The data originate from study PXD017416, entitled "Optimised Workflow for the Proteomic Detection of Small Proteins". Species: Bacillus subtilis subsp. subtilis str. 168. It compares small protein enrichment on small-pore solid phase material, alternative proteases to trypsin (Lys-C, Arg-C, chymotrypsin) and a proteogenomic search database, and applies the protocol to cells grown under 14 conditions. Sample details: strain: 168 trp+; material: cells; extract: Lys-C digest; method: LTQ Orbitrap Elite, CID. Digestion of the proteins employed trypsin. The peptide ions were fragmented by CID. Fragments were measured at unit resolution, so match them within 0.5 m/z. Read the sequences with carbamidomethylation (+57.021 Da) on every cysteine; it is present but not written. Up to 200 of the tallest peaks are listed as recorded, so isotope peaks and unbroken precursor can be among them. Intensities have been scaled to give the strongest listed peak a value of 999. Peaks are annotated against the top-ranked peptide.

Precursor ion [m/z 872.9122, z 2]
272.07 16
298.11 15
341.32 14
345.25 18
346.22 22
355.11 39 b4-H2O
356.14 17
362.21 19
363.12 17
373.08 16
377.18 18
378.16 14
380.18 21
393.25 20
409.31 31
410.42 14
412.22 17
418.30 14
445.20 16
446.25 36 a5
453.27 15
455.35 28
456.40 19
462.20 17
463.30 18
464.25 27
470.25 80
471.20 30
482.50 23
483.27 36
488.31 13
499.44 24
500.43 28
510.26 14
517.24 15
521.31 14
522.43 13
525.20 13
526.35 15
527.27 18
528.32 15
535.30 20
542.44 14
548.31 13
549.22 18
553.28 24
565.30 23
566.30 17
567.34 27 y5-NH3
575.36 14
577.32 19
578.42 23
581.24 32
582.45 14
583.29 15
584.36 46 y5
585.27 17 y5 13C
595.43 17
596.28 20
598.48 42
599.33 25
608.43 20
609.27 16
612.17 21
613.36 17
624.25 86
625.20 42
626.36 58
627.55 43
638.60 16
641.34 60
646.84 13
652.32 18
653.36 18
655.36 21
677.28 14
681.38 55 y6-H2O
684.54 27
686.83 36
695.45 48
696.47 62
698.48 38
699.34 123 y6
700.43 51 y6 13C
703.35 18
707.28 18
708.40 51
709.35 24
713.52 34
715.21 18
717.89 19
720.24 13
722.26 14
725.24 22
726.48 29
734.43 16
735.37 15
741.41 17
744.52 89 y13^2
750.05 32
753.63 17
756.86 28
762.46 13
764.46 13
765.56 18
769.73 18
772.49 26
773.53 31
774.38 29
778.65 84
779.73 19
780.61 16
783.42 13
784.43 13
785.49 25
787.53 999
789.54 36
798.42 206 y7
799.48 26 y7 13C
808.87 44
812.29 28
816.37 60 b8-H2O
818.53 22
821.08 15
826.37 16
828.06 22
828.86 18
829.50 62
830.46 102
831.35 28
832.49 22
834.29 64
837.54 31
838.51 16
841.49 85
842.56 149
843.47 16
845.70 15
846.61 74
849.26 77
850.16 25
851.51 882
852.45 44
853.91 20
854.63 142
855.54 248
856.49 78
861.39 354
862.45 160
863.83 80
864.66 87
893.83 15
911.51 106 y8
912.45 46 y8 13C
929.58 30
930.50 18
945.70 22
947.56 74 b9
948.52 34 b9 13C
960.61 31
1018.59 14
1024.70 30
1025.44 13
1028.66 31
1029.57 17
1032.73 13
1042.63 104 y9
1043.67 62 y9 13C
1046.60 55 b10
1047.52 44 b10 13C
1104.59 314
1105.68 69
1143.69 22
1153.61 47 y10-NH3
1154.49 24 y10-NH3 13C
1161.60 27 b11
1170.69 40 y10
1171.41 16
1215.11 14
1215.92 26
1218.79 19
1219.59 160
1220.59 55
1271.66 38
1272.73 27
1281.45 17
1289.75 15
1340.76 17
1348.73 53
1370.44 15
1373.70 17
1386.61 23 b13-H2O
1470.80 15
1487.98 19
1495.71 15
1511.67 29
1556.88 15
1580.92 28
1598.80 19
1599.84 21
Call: TGVDTTQMIVDQDGHK
Probability: 0.99
Competing matches: none close
PTMs: none
Chemical formula: C71H117N21O28S
Calculated monoisotopic mass: 1743.8098 Da
Error: +0.0 ppm
Bonds covered: 7 of 15
Protein: 5-dehydro-2-deoxygluconokinase (iolC, P42414)
Position in protein: 82-97
Taxon: Bacillus subtilis